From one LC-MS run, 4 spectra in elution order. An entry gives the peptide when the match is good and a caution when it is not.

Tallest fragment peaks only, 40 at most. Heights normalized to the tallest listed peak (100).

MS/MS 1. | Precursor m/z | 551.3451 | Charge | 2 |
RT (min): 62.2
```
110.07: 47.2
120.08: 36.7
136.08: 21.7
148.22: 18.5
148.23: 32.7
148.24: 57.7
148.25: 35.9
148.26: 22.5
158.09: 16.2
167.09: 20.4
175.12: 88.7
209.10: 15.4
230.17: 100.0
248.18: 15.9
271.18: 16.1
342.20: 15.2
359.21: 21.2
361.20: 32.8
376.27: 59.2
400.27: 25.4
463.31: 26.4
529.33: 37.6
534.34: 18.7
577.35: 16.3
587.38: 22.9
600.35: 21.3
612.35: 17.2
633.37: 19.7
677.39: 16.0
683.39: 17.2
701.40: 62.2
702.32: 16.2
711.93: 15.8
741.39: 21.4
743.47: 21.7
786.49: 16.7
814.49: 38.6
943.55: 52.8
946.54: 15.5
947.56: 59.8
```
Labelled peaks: {"230.17": "tag ion", "175.12": "y1", "701.40": "b4", "814.49": "b5", "743.47": "y6", "600.35": "b3", "359.21": "b1", "683.39": "b4-H2O", "786.49": "a5", "158.09": "y1-NH3", "271.18": "y2-NH3"}
Proposed sequence: (tmt)-ELQTILR (leaning)

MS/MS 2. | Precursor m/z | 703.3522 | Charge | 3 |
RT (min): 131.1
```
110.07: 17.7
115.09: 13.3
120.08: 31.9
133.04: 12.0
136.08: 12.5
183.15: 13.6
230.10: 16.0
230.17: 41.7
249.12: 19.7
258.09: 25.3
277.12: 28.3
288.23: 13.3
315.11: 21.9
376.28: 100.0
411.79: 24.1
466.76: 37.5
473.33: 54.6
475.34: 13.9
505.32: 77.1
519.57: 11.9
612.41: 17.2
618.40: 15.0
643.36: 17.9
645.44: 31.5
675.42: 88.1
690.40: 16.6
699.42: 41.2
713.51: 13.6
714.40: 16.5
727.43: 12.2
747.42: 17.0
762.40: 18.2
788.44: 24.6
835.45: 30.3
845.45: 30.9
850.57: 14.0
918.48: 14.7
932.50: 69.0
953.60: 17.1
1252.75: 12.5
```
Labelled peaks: no ion series assigned
Proposed sequence: none found

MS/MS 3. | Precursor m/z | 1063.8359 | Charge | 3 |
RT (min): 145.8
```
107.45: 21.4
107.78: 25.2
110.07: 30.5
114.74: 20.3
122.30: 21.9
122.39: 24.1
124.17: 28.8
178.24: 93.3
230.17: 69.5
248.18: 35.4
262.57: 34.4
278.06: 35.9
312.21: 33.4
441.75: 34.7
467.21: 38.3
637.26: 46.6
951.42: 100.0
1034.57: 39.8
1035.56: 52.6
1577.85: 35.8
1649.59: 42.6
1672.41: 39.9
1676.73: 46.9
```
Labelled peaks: {"951.42": "b6", "230.17": "tag ion", "1035.56": "y7", "637.26": "b3"}
Proposed sequence: (tmt)-C(cam)C(cam)SINSPPLYC(cam)DSEIEAEMK(tmt)NTL (tentative)

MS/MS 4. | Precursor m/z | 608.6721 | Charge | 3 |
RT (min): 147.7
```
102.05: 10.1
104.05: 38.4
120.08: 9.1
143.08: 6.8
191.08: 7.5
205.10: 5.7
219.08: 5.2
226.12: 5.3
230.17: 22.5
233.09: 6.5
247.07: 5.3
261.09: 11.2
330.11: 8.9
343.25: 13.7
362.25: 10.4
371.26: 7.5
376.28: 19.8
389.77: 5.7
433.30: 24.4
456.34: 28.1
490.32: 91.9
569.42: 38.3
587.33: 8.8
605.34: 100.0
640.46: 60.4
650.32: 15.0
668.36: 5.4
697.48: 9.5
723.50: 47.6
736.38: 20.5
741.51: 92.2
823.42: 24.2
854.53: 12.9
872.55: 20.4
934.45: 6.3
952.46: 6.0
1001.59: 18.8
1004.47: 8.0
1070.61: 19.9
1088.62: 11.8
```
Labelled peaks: no ion series assigned
Proposed sequence: not identified

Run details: Biological source: Felis catus. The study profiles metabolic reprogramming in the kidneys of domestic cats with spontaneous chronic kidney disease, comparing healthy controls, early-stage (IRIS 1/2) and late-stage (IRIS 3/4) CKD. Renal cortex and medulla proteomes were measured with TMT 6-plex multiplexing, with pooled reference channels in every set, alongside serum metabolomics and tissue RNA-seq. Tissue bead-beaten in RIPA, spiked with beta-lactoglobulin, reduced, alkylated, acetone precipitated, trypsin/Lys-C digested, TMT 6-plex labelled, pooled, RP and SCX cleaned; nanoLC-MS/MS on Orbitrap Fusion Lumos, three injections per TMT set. Experimental condition: material: kidney cortex. The digesting enzyme was trypsin. The measurements were made on Orbitrap Fusion Lumos.